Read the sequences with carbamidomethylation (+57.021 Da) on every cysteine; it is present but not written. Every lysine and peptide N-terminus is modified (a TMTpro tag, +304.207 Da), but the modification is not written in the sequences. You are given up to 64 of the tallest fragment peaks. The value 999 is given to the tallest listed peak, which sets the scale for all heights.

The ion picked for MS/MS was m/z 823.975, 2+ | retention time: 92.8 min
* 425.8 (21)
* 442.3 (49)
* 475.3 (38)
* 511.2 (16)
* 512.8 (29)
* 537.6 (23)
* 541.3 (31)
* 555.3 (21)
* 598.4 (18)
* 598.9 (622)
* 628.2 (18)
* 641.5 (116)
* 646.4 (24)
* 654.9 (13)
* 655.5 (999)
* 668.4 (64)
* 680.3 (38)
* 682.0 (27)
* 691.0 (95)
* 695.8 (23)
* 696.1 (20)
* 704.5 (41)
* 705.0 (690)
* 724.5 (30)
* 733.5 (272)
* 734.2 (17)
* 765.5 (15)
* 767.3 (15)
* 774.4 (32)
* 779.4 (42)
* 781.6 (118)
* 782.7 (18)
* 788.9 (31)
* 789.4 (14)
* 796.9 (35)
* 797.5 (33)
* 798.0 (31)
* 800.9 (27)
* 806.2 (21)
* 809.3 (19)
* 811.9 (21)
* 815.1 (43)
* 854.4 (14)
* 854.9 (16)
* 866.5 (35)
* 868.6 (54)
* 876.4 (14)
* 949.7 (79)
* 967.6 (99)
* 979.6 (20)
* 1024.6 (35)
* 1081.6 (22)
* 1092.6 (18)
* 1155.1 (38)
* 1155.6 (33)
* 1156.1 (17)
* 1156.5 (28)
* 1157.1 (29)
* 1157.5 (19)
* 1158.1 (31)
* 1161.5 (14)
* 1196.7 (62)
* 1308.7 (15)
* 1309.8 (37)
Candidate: HLLLSVGGDLVGY [99%]
Modified residues: only the fixed ones; Calculated mass: 1645.9364 Da; Taxon: Streptomyces formicae; Peptide ends: one end was not made by the enzyme
Peak identities:
- 442.3: b1
- 555.3: b2
- 598.9: b9++
- 655.5: b10++
- 668.4: b3
- 680.3: y7
- 705.0: b11++
- 733.5: b12++
- 779.4: y8
- 781.6: b4
- 782.7: b4 iso1
- 815.1: p-H2O++
- 866.5: y9
- 868.6: b5
- 949.7: b6-H2O
- 967.6: b6
- 979.6: y10
- 1024.6: b7
- 1081.6: b8
- 1196.7: b9
- 1309.8: b10

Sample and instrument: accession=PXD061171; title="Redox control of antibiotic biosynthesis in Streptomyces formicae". The analysed material came from Streptomyces formicae. The study examines how the formicamycin biosynthetic gene cluster in Streptomyces formicae is regulated by its pathway-specific regulators, including the redox-sensitive MarR-family repressor ForJ. Whole-cell proteomics compared wild type with a forJ deletion mutant grown on solid medium, using TMT16plex multiplexing with high-pH reversed-phase fractionation. Recorded for this sample: material: whole-cell biomass; medium: SFM agar; time: 5 days growth. Protease: trypsin. Instrument = Orbitrap Eclipse; fragmentation = CID. MS2 resolution: low (0.5 m/z tolerance).